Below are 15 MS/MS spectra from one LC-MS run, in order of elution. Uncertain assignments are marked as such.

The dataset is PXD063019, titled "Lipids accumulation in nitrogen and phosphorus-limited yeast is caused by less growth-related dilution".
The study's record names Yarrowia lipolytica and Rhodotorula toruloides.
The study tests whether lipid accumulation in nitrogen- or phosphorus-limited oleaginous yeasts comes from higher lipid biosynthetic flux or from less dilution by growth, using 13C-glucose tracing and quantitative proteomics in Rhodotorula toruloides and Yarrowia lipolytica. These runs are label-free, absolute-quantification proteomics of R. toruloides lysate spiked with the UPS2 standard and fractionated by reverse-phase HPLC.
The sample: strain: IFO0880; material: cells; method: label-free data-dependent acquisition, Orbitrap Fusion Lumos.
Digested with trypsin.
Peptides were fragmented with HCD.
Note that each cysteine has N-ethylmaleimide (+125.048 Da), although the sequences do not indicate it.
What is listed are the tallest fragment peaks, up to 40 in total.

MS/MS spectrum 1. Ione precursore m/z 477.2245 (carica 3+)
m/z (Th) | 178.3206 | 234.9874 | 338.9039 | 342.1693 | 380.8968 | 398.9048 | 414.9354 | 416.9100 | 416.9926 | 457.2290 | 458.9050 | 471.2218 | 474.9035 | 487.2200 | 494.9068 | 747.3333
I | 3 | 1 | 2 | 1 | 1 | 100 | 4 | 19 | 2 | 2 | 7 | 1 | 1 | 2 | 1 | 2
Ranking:
1) YRHPESGFGHDK (0.60)
Fragment assignments:
b(5)++ 342.1693
b(3) 457.2290
precursor-H2O+++ 471.2218
y(9)++ 487.2200
y(7) 747.3333

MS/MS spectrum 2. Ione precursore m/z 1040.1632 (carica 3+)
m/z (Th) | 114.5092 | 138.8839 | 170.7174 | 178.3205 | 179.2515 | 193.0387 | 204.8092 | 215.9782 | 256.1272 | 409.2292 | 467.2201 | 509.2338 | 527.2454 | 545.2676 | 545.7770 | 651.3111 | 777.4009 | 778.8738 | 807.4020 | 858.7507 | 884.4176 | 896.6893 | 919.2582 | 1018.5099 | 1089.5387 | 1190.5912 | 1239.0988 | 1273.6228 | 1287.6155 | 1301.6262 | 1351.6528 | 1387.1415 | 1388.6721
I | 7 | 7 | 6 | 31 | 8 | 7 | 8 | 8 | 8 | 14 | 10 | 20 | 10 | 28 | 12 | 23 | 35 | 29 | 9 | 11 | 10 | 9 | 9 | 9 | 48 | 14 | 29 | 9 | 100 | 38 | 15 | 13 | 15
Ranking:
1) TTSGPTPPPSAASQAPNPASPDPSQPAAEPHR (0.90)
Fragment assignments:
int GPT 256.1272
y(3) 409.2292
int PNPAS 467.2201
b(6)-H2O 527.2454
y(10)++ 545.2676
y(12)++ 651.3111
y(7) 777.4009
y(15)++ 778.8738
y(17)++ 884.4176
y(10) 1089.5387
y(24)++ 1190.5912
y(25)++ 1239.0988
y(26)++ 1287.6155
y(12) 1301.6262
b(15) 1351.6528
y(13) 1388.6721

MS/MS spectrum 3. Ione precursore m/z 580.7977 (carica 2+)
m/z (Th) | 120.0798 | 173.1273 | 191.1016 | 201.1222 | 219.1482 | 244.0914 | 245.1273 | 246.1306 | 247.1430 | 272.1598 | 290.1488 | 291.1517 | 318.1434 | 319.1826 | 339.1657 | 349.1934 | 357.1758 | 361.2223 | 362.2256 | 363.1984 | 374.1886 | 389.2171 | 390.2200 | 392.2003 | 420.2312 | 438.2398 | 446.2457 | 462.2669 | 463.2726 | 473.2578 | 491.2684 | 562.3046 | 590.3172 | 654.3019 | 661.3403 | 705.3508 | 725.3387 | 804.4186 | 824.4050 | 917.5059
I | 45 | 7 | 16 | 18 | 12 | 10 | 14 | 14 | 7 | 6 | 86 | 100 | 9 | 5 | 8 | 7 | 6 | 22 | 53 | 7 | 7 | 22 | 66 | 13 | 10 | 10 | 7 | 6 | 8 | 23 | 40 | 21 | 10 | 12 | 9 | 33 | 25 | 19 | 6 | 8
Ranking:
1) ENLVDQVSTR (0.90)
Fragment assignments:
b(2) 244.0914
b(3)-H2O 339.1657
b(3) 357.1758
y(3) 363.1984
b(4)-H2O 438.2398
y(4) 462.2669
y(5) 590.3172
y(6) 705.3508
y(7) 804.4186
y(8) 917.5059

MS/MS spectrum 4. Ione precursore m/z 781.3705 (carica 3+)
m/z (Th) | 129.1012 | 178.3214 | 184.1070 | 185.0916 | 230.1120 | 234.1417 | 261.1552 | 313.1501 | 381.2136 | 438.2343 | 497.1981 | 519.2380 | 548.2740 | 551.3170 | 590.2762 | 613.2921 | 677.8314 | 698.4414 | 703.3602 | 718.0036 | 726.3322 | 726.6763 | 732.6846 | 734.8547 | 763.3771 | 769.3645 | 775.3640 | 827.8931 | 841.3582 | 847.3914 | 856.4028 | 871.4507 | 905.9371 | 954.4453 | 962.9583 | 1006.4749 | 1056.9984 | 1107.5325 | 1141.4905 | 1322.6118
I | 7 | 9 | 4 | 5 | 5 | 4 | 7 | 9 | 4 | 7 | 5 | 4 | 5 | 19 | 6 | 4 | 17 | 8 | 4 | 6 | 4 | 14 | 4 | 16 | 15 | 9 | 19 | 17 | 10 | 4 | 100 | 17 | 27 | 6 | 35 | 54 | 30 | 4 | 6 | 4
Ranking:
1) AGTTSNVGWNPDRDPALAEENK (0.99)
Fragment assignments:
y(1)-H2O 129.1012
b(3) 230.1120
y(2) 261.1552
b(4)-H2O 313.1501
y(4) 519.2380
y(5) 590.2762
b(7)-H2O 613.2921
y(12)++ 677.8314
y(6) 703.3602
y(13)++ 734.8547
precursor-H2O+++ 775.3640
y(14)++ 827.8931
y(15)-H2O++ 847.3914
y(15)++ 856.4028
y(8) 871.4507
y(16)++ 905.9371
y(17)-NH3++ 954.4453
y(17)++ 962.9583
y(18)++ 1006.4749
y(19)++ 1056.9984

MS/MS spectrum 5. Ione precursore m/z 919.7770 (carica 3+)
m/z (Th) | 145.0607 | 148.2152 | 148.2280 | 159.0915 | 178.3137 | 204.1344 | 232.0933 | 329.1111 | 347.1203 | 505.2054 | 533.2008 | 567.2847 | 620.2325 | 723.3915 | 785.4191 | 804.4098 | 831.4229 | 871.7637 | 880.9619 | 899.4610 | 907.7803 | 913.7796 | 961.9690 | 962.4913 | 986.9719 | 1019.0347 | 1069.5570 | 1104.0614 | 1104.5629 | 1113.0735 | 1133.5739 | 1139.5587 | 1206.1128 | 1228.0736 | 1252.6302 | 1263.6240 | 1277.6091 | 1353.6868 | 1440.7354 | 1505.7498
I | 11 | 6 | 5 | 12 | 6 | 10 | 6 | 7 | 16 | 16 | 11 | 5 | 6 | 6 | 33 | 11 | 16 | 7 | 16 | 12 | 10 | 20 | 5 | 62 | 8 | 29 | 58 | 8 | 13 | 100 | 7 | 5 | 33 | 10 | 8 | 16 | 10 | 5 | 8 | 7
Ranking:
1) SGSDWSTIYVRPTSSPHNPQQEVGK (0.99)
Fragment assignments:
b(2) 145.0607
immonium W 159.0915
y(2) 204.1344
b(3) 232.0933
b(4)-H2O 329.1111
b(4) 347.1203
a(5) 505.2054
b(5) 533.2008
y(10)++ 567.2847
b(6) 620.2325
y(7) 785.4191
y(15)++ 831.4229
y(23)+++ 871.7637
y(16)++ 880.9619
y(8) 899.4610
precursor-H2O+++ 913.7796
y(17)++ 962.4913
b(18)++ 986.9719
y(18)++ 1019.0347
y(19)++ 1069.5570
y(20)-H2O++ 1104.0614
y(20)-NH3++ 1104.5629
y(20)++ 1113.0735
y(10) 1133.5739
y(21)++ 1206.1128
b(22)++ 1228.0736
y(22)++ 1263.6240
b(23)++ 1277.6091
y(14) 1505.7498

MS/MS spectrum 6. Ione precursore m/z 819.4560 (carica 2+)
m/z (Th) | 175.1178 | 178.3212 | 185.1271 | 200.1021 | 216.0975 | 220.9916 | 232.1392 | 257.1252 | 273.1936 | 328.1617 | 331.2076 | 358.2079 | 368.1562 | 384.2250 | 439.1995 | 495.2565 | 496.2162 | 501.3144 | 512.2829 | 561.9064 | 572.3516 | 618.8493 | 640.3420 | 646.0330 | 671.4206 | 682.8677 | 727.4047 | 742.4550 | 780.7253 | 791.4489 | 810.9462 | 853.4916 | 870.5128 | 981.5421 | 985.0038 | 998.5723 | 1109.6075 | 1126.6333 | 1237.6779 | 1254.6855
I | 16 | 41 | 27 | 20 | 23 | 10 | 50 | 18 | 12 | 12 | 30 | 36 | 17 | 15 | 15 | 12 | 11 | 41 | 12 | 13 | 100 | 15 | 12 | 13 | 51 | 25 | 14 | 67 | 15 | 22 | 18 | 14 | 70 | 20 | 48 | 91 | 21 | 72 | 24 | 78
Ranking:
1) LAAQQQQQAVAGLVGR (0.99)
Fragment assignments:
y(1) 175.1178
b(2) 185.1271
int AQ 200.1021
y(2) 232.1392
int QQ 257.1252
int AQQ 328.1617
y(3) 331.2076
b(4) 384.2250
b(5)-NH3 495.2565
y(5) 501.3144
b(5) 512.2829
y(6) 572.3516
b(6) 640.3420
y(7) 671.4206
y(14)++ 727.4047
y(8) 742.4550
precursor-NH3++ 810.9462
y(9)-NH3 853.4916
y(9) 870.5128
y(10)-NH3 981.5421
y(10) 998.5723
y(11)-NH3 1109.6075
y(11) 1126.6333
y(12)-NH3 1237.6779
y(12) 1254.6855

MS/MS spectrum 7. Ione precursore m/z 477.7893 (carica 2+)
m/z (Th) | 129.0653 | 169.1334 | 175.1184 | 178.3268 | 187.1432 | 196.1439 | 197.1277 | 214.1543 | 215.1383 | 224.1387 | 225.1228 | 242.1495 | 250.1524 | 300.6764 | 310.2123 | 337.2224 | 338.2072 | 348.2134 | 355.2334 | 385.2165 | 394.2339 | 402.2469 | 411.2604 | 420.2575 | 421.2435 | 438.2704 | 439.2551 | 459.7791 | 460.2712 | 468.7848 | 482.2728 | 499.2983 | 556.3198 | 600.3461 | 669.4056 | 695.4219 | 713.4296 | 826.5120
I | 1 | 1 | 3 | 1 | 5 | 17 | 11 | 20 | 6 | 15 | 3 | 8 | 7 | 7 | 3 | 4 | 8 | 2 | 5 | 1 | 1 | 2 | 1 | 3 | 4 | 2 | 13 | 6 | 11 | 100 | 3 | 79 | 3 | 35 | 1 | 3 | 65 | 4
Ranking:
1) QLLTPNLR (0.99)
Fragment assignments:
y(1) 175.1184
int LT-CO 187.1432
int LT-H2O 197.1277
a(2) 214.1543
int LT 215.1383
b(2)-H2O 224.1387
b(2)-NH3 225.1228
b(2) 242.1495
y(4)++ 250.1524
y(5)++ 300.6764
b(3)-H2O 337.2224
b(3)-NH3 338.2072
y(6)-H2O++ 348.2134
b(3) 355.2334
y(3)-NH3 385.2165
y(3) 402.2469
b(4)-H2O 438.2704
b(4)-NH3 439.2551
precursor-H2O++ 468.7848
y(4)-NH3 482.2728
y(4) 499.2983
y(5) 600.3461
y(6)-H2O 695.4219
y(6) 713.4296
y(7) 826.5120

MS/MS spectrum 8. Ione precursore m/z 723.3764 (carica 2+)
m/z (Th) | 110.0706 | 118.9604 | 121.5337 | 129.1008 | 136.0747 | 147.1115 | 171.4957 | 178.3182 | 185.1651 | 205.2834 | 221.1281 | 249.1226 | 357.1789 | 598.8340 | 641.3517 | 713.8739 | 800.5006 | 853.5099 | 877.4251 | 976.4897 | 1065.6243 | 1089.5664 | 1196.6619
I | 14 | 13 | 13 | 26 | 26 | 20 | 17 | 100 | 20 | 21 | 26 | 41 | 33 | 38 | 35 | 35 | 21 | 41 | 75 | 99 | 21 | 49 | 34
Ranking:
1) GLGEIVTTEEQAAK (0.90)
Fragment assignments:
y(1)-H2O 129.1008
y(1) 147.1115
b(4) 357.1789
y(8) 877.4251
y(9) 976.4897
y(10) 1089.5664

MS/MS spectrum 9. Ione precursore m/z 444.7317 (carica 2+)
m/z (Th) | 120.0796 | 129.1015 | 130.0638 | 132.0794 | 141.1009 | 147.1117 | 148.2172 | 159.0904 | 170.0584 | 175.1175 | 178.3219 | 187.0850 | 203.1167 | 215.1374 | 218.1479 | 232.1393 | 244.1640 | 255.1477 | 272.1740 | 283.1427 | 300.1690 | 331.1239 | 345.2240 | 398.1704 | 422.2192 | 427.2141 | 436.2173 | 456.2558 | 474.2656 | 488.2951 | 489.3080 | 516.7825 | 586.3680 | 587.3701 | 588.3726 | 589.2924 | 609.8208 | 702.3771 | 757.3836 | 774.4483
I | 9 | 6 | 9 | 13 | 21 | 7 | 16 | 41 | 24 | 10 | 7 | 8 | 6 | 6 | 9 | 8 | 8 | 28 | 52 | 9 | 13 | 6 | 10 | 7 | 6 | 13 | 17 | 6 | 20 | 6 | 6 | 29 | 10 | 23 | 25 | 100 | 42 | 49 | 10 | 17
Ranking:
1) WLDELGR (0.99)
Fragment assignments:
immonium W 159.0904
y(1) 175.1175
y(2) 232.1393
a(2) 272.1740
b(2) 300.1690
y(3) 345.2240
precursor-NH3++ 436.2173
y(4)-H2O 456.2558
y(4) 474.2656
y(5) 589.2924
y(6) 702.3771

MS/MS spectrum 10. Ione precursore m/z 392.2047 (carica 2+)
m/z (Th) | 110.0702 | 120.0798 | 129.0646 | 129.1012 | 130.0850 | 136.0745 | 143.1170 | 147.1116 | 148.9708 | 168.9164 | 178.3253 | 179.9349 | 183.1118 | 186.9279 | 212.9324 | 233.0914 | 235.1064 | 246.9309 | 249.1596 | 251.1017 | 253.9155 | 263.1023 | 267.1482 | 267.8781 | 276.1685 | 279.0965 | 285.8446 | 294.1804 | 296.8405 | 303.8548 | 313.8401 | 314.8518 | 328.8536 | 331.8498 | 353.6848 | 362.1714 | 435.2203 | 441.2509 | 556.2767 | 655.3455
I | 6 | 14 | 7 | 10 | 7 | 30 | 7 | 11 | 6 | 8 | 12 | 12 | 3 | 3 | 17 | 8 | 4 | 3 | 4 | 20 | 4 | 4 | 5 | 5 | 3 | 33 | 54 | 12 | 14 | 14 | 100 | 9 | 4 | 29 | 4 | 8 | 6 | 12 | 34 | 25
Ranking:
1) GAVDFFK (0.98)
Fragment assignments:
immonium F 120.0798
b(2) 129.0646
y(1)-H2O 129.1012
y(1)-NH3 130.0850
y(1) 147.1116
y(2)-H2O 276.1685
y(2) 294.1804
int VDF 362.1714
y(3) 441.2509
y(4) 556.2767
y(5) 655.3455

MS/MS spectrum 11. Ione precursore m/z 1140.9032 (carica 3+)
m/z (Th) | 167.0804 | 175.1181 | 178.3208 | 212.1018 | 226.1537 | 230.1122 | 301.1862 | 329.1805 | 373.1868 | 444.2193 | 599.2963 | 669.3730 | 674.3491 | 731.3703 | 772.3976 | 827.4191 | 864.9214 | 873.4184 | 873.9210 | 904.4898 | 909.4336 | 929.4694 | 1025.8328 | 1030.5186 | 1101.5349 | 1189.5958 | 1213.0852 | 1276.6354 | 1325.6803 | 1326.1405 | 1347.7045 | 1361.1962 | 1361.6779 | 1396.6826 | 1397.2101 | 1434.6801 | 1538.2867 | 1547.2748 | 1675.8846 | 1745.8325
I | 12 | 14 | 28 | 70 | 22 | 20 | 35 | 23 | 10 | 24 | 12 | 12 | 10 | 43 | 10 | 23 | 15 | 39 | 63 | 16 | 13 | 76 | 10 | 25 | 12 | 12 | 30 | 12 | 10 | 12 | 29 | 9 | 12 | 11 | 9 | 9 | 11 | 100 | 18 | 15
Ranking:
1) ASAVPGFAAPKPPPSATGAPGGTGTSSATPTPGSSLDR (0.90)
Fragment assignments:
y(1) 175.1181
b(3)-H2O 212.1018
int PK 226.1537
b(3) 230.1122
a(4) 301.1862
b(4) 329.1805
int PGFA 373.1868
y(7) 731.3703
b(9) 772.3976
y(19)++ 873.4184
y(19)++ isotope 873.9210
y(9) 929.4694
y(10) 1030.5186
y(28)++ 1276.6354
b(19) 1675.8846
y(19) 1745.8325

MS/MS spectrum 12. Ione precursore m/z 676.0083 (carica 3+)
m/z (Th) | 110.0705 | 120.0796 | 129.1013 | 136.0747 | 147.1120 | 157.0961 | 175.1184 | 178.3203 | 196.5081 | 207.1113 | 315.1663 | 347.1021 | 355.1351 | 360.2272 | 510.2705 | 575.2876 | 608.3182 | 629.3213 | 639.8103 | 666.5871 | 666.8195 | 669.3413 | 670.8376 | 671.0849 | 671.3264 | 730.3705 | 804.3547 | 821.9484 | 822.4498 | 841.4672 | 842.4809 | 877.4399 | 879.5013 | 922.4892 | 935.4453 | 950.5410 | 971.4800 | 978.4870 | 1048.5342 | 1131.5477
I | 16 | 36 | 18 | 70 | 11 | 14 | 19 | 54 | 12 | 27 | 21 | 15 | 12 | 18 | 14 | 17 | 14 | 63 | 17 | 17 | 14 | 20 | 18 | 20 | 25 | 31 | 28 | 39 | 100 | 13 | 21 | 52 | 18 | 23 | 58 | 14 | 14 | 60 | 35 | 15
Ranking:
1) KDGEQYTLITFTPDLER (0.90)
Fragment assignments:
immonium F 120.0796
immonium Y 136.0747
y(1) 175.1184
y(5)++ 315.1663
b(10)++ 575.2876
y(5) 629.3213
y(6) 730.3705
b(7)-H2O 804.3547
y(7) 877.4399
b(8) 935.4453
y(8) 978.4870
b(9) 1048.5342

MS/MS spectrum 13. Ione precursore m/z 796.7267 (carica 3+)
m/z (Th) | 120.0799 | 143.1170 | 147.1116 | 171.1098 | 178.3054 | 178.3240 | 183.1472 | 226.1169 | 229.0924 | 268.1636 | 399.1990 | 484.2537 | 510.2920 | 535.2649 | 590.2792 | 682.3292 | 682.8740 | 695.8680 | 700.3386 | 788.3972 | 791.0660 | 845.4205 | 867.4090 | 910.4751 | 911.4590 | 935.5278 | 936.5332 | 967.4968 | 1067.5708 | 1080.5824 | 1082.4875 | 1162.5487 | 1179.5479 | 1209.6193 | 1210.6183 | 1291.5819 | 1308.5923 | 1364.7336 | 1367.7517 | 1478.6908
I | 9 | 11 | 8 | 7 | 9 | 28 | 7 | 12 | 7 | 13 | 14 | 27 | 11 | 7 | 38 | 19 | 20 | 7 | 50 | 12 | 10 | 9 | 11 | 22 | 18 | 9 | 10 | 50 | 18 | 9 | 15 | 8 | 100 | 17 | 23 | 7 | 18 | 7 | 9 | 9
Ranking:
1) HASVGTFPIGIEPSQFDESLEK (0.90)
Fragment assignments:
immonium F 120.0799
y(1) 147.1116
int PIG 268.1636
b(8)++ 399.1990
b(10)++ 484.2537
int PIGIE 510.2920
b(6)-H2O 535.2649
y(10)++ 590.2792
b(7)-H2O 682.3292
b(7) 700.3386
y(7) 867.4090
b(9) 910.4751
b(10) 967.4968
b(11) 1080.5824
y(9) 1082.4875
y(10) 1179.5479
b(12) 1209.6193
b(12) isotope 1210.6183
y(11)-NH3 1291.5819
y(11) 1308.5923
y(13) 1478.6908

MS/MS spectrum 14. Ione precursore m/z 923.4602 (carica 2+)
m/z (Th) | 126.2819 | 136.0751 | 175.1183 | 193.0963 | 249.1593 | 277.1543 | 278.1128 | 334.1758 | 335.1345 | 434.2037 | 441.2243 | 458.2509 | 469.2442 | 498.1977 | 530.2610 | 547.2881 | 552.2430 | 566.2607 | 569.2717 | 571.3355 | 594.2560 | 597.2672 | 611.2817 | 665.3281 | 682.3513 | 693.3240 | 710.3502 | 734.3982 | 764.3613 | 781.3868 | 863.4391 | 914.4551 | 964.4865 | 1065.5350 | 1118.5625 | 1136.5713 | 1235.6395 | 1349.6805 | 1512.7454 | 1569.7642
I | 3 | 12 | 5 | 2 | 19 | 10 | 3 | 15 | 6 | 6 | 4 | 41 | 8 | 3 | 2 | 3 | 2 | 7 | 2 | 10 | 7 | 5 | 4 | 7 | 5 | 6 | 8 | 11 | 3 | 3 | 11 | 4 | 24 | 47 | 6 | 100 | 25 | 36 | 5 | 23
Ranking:
1) LYGYNVATTEYLPWR (0.99)
Fragment assignments:
immonium Y 136.0751
y(1) 175.1183
a(2) 249.1593
b(2) 277.1543
int YN 278.1128
b(3) 334.1758
int GYN 335.1345
int GYNV 434.2037
y(3)-NH3 441.2243
y(3) 458.2509
int YGYN 498.1977
y(4) 571.3355
b(5)-NH3 594.2560
b(5) 611.2817
a(6) 682.3513
b(6)-NH3 693.3240
b(6) 710.3502
y(5) 734.3982
b(7)-NH3 764.3613
b(7) 781.3868
y(6) 863.4391
precursor-H2O++ 914.4551
y(7) 964.4865
y(8) 1065.5350
y(9)-H2O 1118.5625
y(9) 1136.5713
y(10) 1235.6395
y(11) 1349.6805
y(12) 1512.7454
y(13) 1569.7642

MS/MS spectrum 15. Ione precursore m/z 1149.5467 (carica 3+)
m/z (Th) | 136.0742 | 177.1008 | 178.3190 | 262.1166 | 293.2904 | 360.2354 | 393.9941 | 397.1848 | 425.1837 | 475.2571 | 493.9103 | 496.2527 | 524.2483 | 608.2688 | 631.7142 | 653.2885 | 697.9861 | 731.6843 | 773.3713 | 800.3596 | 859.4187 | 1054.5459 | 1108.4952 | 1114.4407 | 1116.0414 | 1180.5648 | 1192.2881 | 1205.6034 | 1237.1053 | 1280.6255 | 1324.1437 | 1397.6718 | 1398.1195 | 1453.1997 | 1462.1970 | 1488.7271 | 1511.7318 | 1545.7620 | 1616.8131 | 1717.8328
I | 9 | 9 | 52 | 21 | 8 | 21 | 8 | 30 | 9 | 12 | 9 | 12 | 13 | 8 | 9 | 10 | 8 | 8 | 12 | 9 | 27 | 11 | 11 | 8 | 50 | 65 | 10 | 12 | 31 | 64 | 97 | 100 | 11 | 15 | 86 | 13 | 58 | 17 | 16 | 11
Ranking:
1) GFGYVEFSSIEGSQAAVTAGGPESTGSGVEIDGRK (0.90)
Fragment assignments:
immonium Y 136.0742
a(2) 177.1008
b(3) 262.1166
y(3) 360.2354
a(4) 397.1848
b(4) 425.1837
y(4) 475.2571
a(5) 496.2527
b(5) 524.2483
b(6) 653.2885
y(16)++ 773.3713
b(7) 800.3596
y(18)++ 859.4187
y(24)++ 1116.0414
y(25)++ 1180.5648
y(12) 1205.6034
y(26)++ 1237.1053
y(27)++ 1280.6255
y(28)++ 1324.1437
y(29)++ 1397.6718
y(30)-H2O++ 1453.1997
y(30)++ 1462.1970
y(15) 1488.7271
y(31)++ 1511.7318
y(16) 1545.7620
y(18) 1717.8328